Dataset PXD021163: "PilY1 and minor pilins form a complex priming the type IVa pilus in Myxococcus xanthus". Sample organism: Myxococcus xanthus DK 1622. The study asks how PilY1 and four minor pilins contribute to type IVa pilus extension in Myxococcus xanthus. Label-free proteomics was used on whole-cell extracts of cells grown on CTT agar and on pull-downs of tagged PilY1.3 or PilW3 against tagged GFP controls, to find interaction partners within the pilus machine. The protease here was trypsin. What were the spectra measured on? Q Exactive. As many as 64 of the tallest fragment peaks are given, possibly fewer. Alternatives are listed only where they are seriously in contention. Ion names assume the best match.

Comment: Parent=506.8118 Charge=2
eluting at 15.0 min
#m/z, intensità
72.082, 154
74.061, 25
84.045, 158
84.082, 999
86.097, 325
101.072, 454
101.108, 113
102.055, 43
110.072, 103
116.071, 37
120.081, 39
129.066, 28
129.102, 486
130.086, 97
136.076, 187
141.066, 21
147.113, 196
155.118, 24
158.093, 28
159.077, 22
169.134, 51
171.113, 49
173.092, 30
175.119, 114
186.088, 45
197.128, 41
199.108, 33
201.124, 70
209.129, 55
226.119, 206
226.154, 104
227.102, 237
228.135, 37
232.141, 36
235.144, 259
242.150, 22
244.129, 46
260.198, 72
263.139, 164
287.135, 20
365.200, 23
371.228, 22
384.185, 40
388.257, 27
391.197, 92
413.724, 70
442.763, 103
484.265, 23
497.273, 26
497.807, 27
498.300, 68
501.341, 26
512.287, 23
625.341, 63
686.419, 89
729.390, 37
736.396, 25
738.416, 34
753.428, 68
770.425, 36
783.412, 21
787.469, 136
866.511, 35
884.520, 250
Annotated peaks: {"147.113": "y(1) +K", "260.198": "y(2) +I", "388.257": "y(3) +Q", "501.341": "y(4) +L", "686.419": "y(6) +GQ", "787.469": "y(7) +T", "884.520": "y(8) +P", "442.763": "y(8)^2", "226.154": "b(2) +KP", "512.287": "b(5) +TGQ", "753.428": "b(7) +LQ", "866.511": "b(8) +I", "129.102": "y(1)-H2O", "130.086": "y(1)-NH3", "371.228": "y(3)-NH3", "209.129": "b(2)-NH3", "736.396": "b(7)-NH3", "101.108": "a(1)", "497.807": "precursor-H2O^2", "498.300": "precursor-NH3^2", "287.135": "internal TGQ", "497.273": "internal PTGQL", "74.061": "imm. T", "84.045": "imm. Q-NH3", "84.082": "imm. K-NH3", "86.097": "imm. L/I", "101.072": "imm. Q"}
Possible sequences:
#1 KPTGQLQIK, probability 0.99
PTMs: none | Chemical formula: C45H81N13O13 | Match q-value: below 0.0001 | Protein match: UvrABC system protein A (snorO, Q1D8L1) | Neutral mass: 1011.609 Da | Order taken from the database: G4-Q5